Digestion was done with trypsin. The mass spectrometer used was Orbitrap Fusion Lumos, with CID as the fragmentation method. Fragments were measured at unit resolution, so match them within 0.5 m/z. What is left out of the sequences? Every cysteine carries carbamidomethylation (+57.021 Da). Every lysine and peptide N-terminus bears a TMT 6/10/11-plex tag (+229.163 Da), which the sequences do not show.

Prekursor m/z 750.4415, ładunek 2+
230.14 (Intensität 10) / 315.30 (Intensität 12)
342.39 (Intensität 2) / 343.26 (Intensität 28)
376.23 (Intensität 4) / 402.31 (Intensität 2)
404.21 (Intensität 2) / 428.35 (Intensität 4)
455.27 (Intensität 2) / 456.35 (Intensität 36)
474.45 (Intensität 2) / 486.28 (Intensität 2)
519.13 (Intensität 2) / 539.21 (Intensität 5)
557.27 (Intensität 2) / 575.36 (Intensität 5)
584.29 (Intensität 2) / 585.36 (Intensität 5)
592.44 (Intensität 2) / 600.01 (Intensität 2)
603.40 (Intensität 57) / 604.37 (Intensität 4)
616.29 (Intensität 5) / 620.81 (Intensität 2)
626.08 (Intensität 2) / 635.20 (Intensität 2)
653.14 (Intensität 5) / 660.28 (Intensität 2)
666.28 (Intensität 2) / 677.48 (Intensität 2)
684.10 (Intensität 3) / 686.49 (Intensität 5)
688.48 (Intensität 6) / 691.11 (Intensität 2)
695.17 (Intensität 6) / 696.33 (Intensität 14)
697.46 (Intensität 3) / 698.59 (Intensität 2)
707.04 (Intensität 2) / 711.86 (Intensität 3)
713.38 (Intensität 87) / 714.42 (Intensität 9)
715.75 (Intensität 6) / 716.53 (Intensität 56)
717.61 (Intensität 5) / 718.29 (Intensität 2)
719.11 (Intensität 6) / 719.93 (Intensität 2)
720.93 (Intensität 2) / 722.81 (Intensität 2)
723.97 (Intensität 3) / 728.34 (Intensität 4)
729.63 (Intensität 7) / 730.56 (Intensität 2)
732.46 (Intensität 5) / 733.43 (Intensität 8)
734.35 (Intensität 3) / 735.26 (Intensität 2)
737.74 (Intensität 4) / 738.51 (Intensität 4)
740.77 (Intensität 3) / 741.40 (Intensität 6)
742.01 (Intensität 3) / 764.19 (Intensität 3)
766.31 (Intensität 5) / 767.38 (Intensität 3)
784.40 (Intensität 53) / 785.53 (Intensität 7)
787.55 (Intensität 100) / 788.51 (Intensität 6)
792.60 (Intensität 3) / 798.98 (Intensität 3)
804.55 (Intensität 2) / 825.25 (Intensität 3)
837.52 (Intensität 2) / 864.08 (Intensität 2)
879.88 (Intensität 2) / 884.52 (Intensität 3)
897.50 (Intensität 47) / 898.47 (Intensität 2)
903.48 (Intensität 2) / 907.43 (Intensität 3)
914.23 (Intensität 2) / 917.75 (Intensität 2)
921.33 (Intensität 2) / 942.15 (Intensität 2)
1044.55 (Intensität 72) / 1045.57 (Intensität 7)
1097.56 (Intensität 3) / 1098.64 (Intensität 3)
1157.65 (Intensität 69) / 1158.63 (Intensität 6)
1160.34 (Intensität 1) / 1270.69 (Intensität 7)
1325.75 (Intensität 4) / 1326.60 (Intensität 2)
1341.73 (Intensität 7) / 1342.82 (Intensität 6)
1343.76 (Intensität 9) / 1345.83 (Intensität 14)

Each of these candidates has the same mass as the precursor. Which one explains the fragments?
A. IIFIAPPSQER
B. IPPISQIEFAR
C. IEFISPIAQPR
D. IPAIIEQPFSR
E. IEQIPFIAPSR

Answer: A, IIFIAPPSQER. b and y ions with a match: 14 for A, 5 for B, 5 for C, 4 for D and 6 for E.

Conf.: 0.99
What each peak is:
  315.30 a1+
  343.26 b1+
  428.35 a2+
  456.35 b2+
  575.36 a3+
  585.36 b3-H2O+
  603.40 b3+
  604.37 b3+ isotope
  616.29 y5+
  688.48 a4+
  696.33 y6-NH3+
  697.46 y6-NH3+ isotope
  713.38 y6+
  714.42 y6+ isotope
  716.53 b4+
  717.61 b4+ isotope
  766.31 y7-H2O+
  784.40 y7+
  785.53 y7+ isotope
  787.55 b5+
  788.51 b5+ isotope
  884.52 b6+
  897.50 y8+
  898.47 y8+ isotope
  1044.55 y9+
  1045.57 y9+ isotope
  1157.65 y10+
  1158.63 y10+ isotope
  1325.75 b10+
  1326.60 b10+ isotope